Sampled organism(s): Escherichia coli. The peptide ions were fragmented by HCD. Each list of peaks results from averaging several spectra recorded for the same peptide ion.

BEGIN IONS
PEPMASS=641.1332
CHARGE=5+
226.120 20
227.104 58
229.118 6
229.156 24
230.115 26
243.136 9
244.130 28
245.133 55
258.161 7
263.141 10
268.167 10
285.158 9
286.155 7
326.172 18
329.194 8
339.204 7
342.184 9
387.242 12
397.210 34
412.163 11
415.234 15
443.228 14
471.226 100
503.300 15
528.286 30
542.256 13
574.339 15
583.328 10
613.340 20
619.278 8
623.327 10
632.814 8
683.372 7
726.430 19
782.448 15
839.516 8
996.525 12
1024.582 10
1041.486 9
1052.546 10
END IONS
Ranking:
1. AGKPVETVPQIFVDQQHIGGYTDFAAWVK 60%
Peak annotations: {"229.156": "y2-NH3", "782.448": "b8", "574.339": "y5", "415.234": "y3-NH3", "503.300": "y4", "542.256": "y9-NH3++", "342.184": "b7++", "1041.486": "y18++", "683.372": "b7"}